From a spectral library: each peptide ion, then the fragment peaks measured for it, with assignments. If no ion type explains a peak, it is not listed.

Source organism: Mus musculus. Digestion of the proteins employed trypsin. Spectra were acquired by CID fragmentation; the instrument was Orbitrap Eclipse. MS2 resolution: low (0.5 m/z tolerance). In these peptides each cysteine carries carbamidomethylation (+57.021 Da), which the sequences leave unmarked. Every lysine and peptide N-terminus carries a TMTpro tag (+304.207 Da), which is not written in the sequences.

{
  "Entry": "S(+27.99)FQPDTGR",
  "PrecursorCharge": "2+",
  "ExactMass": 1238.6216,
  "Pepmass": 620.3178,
  "MZ": [316.14, 333.13, 420.23, 528.29, 545.23, 567.15, 611.37, 695.36, 820.23, 907.38, 908.22, 1008.50, 1065.45],
  "i": [2, 70, 2, 3, 7, 3, 10, 25, 3, 100, 12, 5, 4],
  "ion": ["y3-NH3", "y3", "b1", "y5-NH3", "y5", "b2", "prec-H2O++", "b3", "y7", "b5", "b5 iso1", "b6", "b7"]
}
Certainty: good, 90%